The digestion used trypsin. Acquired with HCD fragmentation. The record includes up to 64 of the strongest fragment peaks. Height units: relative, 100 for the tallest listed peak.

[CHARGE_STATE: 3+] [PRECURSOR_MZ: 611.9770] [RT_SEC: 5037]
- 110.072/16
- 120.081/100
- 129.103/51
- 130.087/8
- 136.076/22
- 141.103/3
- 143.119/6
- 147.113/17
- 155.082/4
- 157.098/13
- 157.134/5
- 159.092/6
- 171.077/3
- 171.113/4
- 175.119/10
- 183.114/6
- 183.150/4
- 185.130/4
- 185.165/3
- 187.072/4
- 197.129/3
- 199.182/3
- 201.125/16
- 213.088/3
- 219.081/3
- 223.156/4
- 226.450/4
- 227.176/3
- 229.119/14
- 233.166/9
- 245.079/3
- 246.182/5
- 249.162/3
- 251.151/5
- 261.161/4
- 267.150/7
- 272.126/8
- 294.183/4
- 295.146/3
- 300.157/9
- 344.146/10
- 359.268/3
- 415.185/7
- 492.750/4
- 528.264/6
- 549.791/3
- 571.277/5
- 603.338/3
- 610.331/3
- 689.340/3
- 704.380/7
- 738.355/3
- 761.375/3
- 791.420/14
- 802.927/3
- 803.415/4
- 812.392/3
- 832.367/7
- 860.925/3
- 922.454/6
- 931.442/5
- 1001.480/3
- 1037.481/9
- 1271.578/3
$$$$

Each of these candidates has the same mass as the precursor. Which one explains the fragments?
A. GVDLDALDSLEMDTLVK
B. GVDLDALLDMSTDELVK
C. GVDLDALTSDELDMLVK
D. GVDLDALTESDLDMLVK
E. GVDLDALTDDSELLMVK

GVDLDALLDMSTDELVK, candidate B.

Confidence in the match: very high, 99%
Marked peaks:
mz,ion
147.113,y1
246.182,y2
359.268,y3
603.338,y5
704.380,y6
791.420,y7
922.454,y8
1037.481,y9
157.098,b2
272.126,b3
571.277,b6
130.087,y1-17
129.103,a2
300.157,internal-LDA
344.146,internal-DLD
415.185,internal-DLDA